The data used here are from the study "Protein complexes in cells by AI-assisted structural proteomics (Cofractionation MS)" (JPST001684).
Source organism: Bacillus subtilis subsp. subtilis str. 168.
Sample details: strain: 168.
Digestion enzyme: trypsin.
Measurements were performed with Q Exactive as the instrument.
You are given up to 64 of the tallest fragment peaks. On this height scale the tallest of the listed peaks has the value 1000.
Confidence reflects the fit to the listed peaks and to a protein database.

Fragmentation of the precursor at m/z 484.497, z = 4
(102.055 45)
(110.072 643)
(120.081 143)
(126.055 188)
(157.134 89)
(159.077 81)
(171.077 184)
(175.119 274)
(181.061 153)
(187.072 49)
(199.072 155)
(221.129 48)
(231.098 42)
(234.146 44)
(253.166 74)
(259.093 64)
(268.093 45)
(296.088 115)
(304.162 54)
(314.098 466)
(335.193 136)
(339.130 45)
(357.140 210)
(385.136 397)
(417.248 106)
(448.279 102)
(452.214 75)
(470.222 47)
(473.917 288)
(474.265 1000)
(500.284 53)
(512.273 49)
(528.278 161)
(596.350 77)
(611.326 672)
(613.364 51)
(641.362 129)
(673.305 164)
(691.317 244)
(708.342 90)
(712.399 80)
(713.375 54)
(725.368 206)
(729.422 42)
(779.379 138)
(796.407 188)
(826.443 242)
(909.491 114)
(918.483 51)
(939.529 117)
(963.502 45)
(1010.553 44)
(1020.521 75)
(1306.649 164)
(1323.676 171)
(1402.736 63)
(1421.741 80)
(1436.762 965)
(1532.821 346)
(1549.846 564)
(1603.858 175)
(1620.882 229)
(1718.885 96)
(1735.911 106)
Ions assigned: -
Peptide candidates: unidentified